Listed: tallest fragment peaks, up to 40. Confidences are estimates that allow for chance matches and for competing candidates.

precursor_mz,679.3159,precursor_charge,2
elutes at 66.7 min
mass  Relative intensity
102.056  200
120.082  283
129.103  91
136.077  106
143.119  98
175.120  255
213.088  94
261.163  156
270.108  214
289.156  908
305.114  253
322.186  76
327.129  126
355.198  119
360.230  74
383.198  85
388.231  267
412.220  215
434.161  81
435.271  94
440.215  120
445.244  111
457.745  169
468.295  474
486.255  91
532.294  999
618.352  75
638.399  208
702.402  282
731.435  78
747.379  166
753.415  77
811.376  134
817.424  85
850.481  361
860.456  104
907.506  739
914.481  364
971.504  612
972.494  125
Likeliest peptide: (+27.99)-FEELNM(+15.99)DLFR (0.85)
Formula: C60H88N14O20S
Monoisotopic mass: 1356.6020 Da
Precursor mass error: +11.2 ppm
Explained intensity: 28%
Cleavages seen: 6 of 9
From protein: Endoplasmic reticulum chaperone BiP (HSPA5, P11021)
Position in protein: 327-336
Protein's organism: Homo sapiens
Stretches of unproven order: F1-E2, N5-D7
Fragment matches: y1 +R 175.120, y2 +F 322.186, y3 +L 435.271, y6 +NM(+15.99)D 811.376, b2 +(+27.99)-FE 305.114, b3 +E 434.161, y4-18 532.294, y6-64 747.379, immonium E 102.056, immonium F 120.082

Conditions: Organism of origin: Homo sapiens. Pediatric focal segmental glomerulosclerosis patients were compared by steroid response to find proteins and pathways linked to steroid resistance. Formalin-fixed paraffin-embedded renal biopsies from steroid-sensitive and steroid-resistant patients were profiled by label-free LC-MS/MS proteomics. Experimental condition: material: kidney biopsy, formalin-fixed paraffin-embedded; clinical group: focal segmental glomerulosclerosis (children). Proteins were subjected to digestion with trypsin. The peptide ions were fragmented by HCD; the mass spectrometer was Q Exactive HF.